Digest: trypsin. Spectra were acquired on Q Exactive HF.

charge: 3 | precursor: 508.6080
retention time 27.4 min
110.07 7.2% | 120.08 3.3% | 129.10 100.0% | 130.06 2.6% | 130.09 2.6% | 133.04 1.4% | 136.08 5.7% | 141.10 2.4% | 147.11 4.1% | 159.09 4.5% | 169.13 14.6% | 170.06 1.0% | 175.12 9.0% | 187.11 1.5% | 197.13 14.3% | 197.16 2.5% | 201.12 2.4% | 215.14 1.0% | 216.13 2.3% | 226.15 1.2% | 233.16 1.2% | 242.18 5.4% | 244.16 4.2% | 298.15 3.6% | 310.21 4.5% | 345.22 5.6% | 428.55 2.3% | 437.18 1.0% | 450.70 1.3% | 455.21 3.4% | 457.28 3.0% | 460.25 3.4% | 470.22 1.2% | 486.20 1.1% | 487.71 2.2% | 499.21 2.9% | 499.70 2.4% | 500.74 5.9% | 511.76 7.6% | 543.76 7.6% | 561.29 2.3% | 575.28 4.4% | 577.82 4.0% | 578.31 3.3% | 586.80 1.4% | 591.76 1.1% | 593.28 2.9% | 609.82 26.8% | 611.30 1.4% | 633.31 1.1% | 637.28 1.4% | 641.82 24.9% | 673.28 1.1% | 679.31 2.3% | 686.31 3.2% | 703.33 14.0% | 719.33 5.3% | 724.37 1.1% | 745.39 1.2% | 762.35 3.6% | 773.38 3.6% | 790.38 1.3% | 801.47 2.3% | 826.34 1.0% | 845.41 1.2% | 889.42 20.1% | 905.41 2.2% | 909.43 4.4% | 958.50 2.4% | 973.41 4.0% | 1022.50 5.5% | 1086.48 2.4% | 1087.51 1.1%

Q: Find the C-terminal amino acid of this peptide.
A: R, that is, arginine.

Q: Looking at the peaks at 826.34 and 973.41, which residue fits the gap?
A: The peaks are 147.07 apart, matching phenylalanine (F) with residue mass 147.07.

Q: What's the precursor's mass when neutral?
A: 1522.802 Da, from (m/z − 1.00728) × 3.

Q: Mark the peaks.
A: 175.12 = y1+, 437.18 = y3+, 679.31 = y5+, 826.34 = y6+, 973.41 = y7+, 1086.48 = y8+, 543.76 = y8++, 593.28 = y9++, 641.82 = y10++, 242.18 = b2+, 762.35 = y6-CH4SO+, 1022.50 = y8-CH4SO+, 511.76 = y8-CH4SO++, 561.29 = y9-CH4SO++, 609.82 = y10-CH4SO++, 633.31 = y10-NH3++, 120.08 = Imm-F

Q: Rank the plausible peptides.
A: IKPVLFM[Oxidation]NKM[Oxidation]DR
Estimated confidence: almost certain, 99%
Probably mixed in: KWQDDLGR [z=2] - 345.22 = y3+, 460.25 = y4+, 575.28 = y5+, 703.33 = y6+, 889.42 = y7+